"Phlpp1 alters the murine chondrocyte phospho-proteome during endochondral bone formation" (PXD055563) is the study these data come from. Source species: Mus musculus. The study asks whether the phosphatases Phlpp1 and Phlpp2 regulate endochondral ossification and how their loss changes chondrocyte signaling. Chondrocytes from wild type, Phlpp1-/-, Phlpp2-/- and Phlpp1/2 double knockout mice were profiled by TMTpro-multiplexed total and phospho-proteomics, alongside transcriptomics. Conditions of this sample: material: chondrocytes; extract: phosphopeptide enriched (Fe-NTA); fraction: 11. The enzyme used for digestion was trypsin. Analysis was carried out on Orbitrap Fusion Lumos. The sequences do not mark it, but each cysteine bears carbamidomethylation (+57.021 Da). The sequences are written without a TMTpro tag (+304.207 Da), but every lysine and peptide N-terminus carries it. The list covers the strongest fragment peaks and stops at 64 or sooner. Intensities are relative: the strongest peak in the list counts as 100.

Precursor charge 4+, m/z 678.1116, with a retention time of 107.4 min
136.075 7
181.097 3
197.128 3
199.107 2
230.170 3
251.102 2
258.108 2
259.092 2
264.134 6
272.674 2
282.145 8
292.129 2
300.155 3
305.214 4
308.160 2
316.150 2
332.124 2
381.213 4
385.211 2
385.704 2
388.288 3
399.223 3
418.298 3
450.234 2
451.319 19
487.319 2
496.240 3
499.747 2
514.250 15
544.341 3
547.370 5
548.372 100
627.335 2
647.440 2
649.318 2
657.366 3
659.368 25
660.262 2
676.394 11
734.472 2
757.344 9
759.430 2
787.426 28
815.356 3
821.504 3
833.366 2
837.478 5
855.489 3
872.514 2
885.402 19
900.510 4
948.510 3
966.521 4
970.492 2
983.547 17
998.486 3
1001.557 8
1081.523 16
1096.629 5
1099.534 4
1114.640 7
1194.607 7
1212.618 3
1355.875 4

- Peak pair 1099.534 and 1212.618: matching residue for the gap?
  Gap: 113.084 | Match: leucine or isoleucine (L/I) | Residue mass: 113.084

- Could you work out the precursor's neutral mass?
  A neutral mass of 2708.417 Da follows from (m/z − 1.00728) × 4.

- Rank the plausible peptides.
  - LS[Phospho]GDQITLPTTVDYSSVPK, probability 0.99

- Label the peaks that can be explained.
  548.37: y(2)
787.43: b(5)-H3PO4
659.37: b(4)-H3PO4
451.32: y(1)
885.40: b(5)
1081.52: b(7)-H2O
514.25: internal PTTVD
757.34: b(4)
1001.56: b(7)-H3PO4
282.15: internal PTT-H2O
136.08: Imm-Y
1194.61: b(8)-H2O
1114.64: b(8)-H3PO4
900.51: b(6)-H3PO4
305.21: intact tag
1099.53: b(7)
544.34: b(3)-H3PO4
998.49: b(6)
197.13: internal VP
1212.62: b(8)
418.30: b(1)
399.22: internal PTTV
821.50: y(5)
181.10: internal PT-H2O
300.16: internal PTT
199.11: internal PT
734.47: y(4)
487.32: b(2)-H3PO4
316.15: internal TVD
647.44: y(3)
970.49: a(6)
251.10: internal YS

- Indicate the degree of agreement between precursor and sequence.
  Theoretical m/z = 678.1115, thus error = +0.1 ppm.

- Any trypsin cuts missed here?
  It has none.

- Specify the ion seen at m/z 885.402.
  Peak at m/z 885.402, assigned b(5): the first 5 residues (LSGDQ), charge 1+.

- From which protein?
  Receptor-binding cancer antigen expressed on SiSo cells (Ebag9, Q9D0V7), residues 35 to 53.